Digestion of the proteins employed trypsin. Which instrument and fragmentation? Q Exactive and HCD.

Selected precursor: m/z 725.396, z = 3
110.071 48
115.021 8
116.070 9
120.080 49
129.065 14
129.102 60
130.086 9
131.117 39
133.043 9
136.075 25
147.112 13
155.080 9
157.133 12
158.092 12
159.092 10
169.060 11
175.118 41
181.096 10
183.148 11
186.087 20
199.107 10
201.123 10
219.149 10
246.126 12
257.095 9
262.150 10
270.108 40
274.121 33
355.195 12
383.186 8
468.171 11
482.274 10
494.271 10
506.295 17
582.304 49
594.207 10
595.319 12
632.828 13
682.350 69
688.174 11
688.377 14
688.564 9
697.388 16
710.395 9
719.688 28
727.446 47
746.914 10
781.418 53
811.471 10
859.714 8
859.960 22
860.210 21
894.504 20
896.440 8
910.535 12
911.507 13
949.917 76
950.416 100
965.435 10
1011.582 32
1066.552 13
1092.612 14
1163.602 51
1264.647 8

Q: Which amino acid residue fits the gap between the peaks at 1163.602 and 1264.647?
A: Difference 101.045, in line with threonine (T) (residue mass 101.048).

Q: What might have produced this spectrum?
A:
- LKELAQQVTPGDIVSTYGVR: very strong

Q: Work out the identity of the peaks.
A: y1 = 175.118, y4 = 494.271, y5 = 595.319, y6 = 682.350, y7 = 781.418, y8 = 894.504, y10 = 1066.552, y11 = 1163.602, y11(2+) = 582.304, y12 = 1264.647, y12(2+) = 632.828, b7 = 811.471, b8 = 910.535, b9 = 1011.582, b9(2+) = 506.295, b13(2+) = 697.388, b14(2+) = 746.914, y1-NH3 = 158.092, b13-H2O(2+) = 688.377, internal-PGD = 270.108, internal-VTPG = 355.195, Imm-Y = 136.075